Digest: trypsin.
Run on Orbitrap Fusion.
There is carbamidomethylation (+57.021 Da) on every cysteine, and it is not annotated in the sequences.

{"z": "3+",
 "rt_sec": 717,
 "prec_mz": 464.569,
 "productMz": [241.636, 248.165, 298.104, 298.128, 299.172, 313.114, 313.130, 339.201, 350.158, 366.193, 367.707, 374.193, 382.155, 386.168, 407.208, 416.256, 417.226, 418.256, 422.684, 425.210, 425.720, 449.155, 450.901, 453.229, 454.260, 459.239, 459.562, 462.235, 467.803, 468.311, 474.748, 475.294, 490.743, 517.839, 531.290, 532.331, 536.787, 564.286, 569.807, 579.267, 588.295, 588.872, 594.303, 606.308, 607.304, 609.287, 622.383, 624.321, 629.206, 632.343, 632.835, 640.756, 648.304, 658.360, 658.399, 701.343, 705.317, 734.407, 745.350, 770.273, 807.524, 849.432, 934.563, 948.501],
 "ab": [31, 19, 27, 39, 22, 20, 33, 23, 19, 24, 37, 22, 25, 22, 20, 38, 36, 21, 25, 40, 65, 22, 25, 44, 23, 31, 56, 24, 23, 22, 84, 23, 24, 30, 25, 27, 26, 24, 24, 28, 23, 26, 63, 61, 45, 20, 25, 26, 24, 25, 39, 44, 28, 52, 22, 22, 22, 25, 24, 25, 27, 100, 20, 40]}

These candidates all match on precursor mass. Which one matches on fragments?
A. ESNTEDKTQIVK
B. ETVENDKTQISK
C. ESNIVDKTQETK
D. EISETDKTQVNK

Which one? C, ESNIVDKTQETK. Matched b and y ion counts: 2 for A, 1 for B, 8 for C and 0 for D.

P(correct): 0.99
Peak identities:
248.165 → y_2
313.114 → b_3-18
367.707 → y_6^2+
474.748 → y_8^2+
531.290 → y_9^2+
588.295 → y_5-18
606.308 → y_5
734.407 → y_6
849.432 → y_7
948.501 → y_8